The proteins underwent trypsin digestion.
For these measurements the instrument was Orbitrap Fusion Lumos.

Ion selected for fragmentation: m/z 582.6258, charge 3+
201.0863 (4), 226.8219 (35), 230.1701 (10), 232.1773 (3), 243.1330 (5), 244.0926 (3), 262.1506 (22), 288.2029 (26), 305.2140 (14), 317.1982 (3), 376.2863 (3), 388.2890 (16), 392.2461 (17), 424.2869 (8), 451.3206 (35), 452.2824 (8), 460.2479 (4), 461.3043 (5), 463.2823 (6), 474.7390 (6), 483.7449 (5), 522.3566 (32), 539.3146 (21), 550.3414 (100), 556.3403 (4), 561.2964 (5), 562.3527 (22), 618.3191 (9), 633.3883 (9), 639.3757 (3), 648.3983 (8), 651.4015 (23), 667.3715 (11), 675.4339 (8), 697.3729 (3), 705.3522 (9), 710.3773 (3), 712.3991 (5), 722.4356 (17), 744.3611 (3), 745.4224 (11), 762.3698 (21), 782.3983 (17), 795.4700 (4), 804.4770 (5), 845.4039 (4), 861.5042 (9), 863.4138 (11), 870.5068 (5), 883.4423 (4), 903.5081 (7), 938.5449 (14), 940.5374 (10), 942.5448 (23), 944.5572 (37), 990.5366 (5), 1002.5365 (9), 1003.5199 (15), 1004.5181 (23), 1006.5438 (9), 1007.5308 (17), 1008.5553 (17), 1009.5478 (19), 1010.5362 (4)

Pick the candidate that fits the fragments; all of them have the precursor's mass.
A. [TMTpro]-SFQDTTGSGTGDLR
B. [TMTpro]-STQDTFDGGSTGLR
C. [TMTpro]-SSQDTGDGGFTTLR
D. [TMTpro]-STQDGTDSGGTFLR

A, that is, [TMTpro]-SFQDTTGSGTGDLR.

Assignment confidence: confident
Fragment annotation:
y(2)	288.2029
cleaved tag	305.2140
b(1)	392.2461
y(4)	460.2479
b(2)	539.3146
y(5)	561.2964
y(6)	618.3191
a(3)	639.3757
b(3)	667.3715
y(7)	705.3522
y(8)-H2O	744.3611
y(8)	762.3698
b(4)	782.3983
y(9)-H2O	845.4039
y(9)	863.4138
b(5)	883.4423